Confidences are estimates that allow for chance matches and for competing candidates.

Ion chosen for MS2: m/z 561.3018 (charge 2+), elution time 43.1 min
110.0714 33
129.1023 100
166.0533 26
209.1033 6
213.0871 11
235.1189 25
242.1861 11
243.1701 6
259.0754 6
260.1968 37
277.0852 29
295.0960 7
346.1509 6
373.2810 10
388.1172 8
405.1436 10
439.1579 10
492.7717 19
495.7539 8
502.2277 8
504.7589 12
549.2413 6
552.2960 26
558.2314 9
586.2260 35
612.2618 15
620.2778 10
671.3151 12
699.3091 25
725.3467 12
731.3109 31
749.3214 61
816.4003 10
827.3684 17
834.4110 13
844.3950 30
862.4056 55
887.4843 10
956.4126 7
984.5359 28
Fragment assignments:
- 110.0714: imm H
- 235.1189: b2
- 242.1861: y2-H2O
- 243.1701: y2-NH3
- 260.1968: y2
- 346.1509: b3-H2O
- 373.2810: y3
- 492.7717: y9++
- 495.7539: b9++
- 549.2413: b5
- 552.2960: precursor-H2O++
- 612.2618: internal-PENAAE
- 620.2778: b6
- 731.3109: b7-H2O
- 749.3214: b7
- 834.4110: a8
- 844.3950: b8-H2O
- 862.4056: b8
- 887.4843: y8
- 984.5359: y9
Best match: HPENAAEIKL, 99%
Modified residues: none
Molecular formula: C49H80N14O16
Error: +1.2 ppm
Matched intensity: 55%
Bonds covered: 7 of 9
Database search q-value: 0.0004
Source protein: Signal recognition particle subunit SRP72 (SRP72, O76094)
Protein's organism: Homo sapiens
Further peaks fit a co-eluting peptide: HADDFIQEM(ox), 2+, precursor 561.23. Ions: y1 166.0533, b2 209.1033, y2 295.0960, b4 439.1579, b5 586.2260, b6 699.3091, b7 827.3684, b8 956.4126

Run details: Sample from Homo sapiens. Experimental condition: extract: HLA-I bound peptides (immunoprecipitation). No enzymatic digestion preceded the measurement of these peptides. Setup: Orbitrap Fusion Lumos, HCD.